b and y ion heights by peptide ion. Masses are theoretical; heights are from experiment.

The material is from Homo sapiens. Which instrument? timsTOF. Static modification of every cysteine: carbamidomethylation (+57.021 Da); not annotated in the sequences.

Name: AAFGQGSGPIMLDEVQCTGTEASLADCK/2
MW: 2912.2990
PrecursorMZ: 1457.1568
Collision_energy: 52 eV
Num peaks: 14
422.17 100 y3
493.21 33 y4
619.28 96 b7
676.30 76 b8
764.36 86 y7
886.44 42 b10
893.40 44 y8
1051.47 51 y10
1130.57 38 b12
1152.52 42 y11
1245.59 37 b13
1312.55 44 y12
1473.70 47 b15
1601.76 74 b16

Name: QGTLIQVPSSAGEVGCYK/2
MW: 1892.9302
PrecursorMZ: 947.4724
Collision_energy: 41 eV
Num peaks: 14
400.22 100 b4
513.30 33 b5
527.23 52 y4
626.30 55 y5
641.36 64 b6
740.43 48 b7
812.36 16 y7
837.48 43 b8
1057.46 39 y10
1154.51 49 y11
1253.58 30 y12
1367.72 38 b14
1381.64 64 y13
1494.73 27 y14

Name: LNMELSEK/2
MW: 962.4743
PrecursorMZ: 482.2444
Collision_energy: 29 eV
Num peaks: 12
228.13 22 b2
276.16 18 y2
359.17 24 b3
363.19 40 y3
476.27 100 y4
488.22 16 b4
601.30 14 b5
605.31 47 y5
688.33 12 b6
736.35 46 y6
817.38 8 b7
850.40 52 y7

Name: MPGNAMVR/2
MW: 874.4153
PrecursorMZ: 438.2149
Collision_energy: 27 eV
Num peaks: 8
229.10 49 b2
405.23 65 y3
471.20 27 b5
476.26 26 y4
590.31 29 y5
647.33 69 y6
701.31 26 b7
744.38 100 y7

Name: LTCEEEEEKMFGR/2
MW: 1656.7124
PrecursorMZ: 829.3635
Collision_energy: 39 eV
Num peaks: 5
379.21 80 y3
510.25 87 y4
638.34 100 y5
1025.47 29 y8
1154.51 34 y9

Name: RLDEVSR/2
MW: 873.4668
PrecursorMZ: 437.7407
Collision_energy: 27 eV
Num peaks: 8
361.22 27 y3
385.22 87 b3
490.26 97 y4
514.26 96 b4
605.29 80 y5
613.33 43 b5
700.36 47 b6
718.37 100 y6

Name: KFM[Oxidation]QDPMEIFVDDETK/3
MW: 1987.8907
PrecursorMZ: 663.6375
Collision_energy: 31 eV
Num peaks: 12
427.20 100 y7^2
492.23 79 y4
607.26 53 y5
666.29 52 b5
706.33 38 y6
763.34 75 b6
853.39 70 y7
894.38 25 b7
966.48 20 y8
1023.43 57 b8
1095.52 72 y9
1136.51 31 b9

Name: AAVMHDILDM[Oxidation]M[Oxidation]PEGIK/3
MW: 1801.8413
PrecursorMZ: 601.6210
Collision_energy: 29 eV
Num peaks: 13
543.31 59 y5
625.28 100 b6
690.35 55 y6
738.36 46 b7
743.82 46 b13^2
781.36 75 y13^2
837.38 46 y7
851.44 91 b8
952.41 37 y8
966.47 38 b9
1065.50 50 y9
1113.51 66 b10
1430.67 57 y12